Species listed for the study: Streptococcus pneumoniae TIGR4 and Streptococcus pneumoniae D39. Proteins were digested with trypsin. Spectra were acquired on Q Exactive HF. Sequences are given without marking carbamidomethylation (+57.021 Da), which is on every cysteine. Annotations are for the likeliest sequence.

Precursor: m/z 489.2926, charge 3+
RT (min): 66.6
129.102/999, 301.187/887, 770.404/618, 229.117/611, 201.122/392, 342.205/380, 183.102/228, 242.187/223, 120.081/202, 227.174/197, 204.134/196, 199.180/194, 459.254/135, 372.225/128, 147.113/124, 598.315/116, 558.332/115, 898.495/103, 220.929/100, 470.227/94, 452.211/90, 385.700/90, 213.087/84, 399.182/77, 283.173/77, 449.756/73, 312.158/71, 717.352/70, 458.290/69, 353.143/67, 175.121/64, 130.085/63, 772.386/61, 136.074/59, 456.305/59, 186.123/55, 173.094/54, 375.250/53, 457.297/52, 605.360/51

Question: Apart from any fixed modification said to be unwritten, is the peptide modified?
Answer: No, there is none to report.

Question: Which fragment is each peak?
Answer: {"y(1)": 147.113, "y(2)": 204.134, "y(3)": 301.187, "y(4)": 372.225, "y(5)": 459.254, "y(6)": 558.332, "y(8)": 770.404, "y(8)++": 385.700, "y(9)": 898.495, "y(9)++": 449.756, "b(2)": 229.117, "b(3)": 342.205, "y(1)-H2O": 129.102, "y(1)-NH3": 130.085, "y(2)-H2O": 186.123, "a(2)": 201.122, "LL-CO internal": 199.180, "PD internal": 213.087, "LL internal": 227.174, "LK internal": 242.187, "PDV internal": 312.158, "PDVSA internal": 470.227}

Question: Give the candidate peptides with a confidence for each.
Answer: IDLLLKPDVSAPGK 0.99

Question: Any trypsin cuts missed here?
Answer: Count: 0.